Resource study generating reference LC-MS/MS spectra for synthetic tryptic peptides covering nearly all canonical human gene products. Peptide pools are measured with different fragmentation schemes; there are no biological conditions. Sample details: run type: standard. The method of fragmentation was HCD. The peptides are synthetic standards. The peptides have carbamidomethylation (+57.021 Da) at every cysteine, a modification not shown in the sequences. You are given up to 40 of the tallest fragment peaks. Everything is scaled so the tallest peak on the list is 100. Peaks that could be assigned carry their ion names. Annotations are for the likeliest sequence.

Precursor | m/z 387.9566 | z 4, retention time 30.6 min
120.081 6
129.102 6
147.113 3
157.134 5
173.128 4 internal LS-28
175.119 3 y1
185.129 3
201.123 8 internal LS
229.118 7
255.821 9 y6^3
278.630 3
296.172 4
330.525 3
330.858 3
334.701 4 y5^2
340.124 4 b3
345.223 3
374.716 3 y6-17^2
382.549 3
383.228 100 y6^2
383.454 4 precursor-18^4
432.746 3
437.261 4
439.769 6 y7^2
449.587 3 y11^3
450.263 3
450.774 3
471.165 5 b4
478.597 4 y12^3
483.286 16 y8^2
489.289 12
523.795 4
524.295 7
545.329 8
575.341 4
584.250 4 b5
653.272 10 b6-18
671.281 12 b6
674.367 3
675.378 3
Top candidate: DSHMLSLPHLRSR
How sure: 99%
Precursor mass error: -1.2 ppm
Share of listed intensity explained: 65%
Bonds covered: 9 of 12
Precursor neutral mass: 1547.797 Da